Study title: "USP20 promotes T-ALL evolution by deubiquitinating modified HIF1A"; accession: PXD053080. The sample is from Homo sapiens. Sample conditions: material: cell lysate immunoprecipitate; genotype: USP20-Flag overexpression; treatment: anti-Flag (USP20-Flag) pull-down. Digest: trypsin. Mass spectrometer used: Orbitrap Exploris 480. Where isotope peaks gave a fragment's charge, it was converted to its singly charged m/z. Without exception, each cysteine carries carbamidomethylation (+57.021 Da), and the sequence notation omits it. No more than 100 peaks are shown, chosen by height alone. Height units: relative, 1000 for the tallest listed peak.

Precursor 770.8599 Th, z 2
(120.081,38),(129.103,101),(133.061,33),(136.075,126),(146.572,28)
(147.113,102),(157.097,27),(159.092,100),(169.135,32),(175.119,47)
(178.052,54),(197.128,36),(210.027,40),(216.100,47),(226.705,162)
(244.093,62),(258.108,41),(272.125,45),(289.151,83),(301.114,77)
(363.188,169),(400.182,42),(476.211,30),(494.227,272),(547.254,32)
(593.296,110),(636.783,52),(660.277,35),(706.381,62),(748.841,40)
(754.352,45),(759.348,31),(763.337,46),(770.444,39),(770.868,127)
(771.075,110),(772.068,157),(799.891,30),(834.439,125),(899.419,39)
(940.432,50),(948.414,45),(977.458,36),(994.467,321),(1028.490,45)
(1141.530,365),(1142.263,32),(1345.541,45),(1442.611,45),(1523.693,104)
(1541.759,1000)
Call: VGDQFCQLVMSEK 99%
PTMs: only the fixed ones | Mass error: -0.6 ppm | Species: Homo sapiens | Neutral mass: 1539.705 Da
Marked peaks: {"120.081": "imm(F)", "129.103": "a2", "147.113": "y1", "157.097": "b2", "216.100": "internal DQ-CO", "244.093": "internal DQ", "272.125": "b3", "301.114": "internal GDQ", "363.188": "y3", "400.182": "b4", "476.211": "y4-H2O", "494.227": "y4", "547.254": "b5", "593.296": "y5", "706.381": "y6", "834.439": "y7", "948.414": "b8", "994.467": "y8", "1141.530": "y9"}